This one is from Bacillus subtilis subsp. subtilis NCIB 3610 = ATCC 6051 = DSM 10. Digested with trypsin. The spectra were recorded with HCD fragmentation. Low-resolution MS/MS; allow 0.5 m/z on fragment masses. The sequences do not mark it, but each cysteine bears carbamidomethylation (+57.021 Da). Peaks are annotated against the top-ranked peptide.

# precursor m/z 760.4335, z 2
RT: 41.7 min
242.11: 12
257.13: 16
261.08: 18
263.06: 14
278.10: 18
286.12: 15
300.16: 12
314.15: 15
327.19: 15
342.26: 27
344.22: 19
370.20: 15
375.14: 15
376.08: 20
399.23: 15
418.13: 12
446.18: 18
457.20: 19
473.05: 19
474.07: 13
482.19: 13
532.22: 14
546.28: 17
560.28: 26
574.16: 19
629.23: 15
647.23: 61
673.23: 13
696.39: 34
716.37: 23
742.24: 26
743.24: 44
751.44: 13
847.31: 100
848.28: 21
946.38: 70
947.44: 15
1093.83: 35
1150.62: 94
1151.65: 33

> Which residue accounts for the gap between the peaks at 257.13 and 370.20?
Measured gap 113.07 versus residue mass 113.08: a match to leucine or isoleucine (L/I).

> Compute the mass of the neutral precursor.
Taking the proton mass 1.00728 off the m/z and then multiplying by 2 gives 1518.852 Da.

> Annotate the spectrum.
257.13 [b3], 286.12 [y2-NH3], 342.26 [a4], 370.20 [b4], 399.23 [a5 or y3-NH3], 473.05 [y4], 546.28 [a6], 560.28 [y5], 574.16 [b6], 629.23 [y6-H2O], 647.23 [y6], 673.23 [b7], 696.39 [y14²⁺], 742.24 [b8-H2O or y7-H2O], 743.24 [b8-NH3 or y7-NH3], 751.44 [p-H2O²⁺], 847.31 [y8], 848.28 [y8+i], 946.38 [y9], 947.44 [y9+i], 1093.83 [y10], 1150.62 [y11], 1151.65 [y11+i]

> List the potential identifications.
KAGLGFVSLSSGLQR
Certainty: secure

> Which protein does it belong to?
Uncharacterized N-acetyltransferase YhdJ (yhdJ, O07579), residues 104 to 118.

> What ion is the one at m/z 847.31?
m/z 847.31, ion y8, the last 8 residues (SLSSGLQR), charge 1+.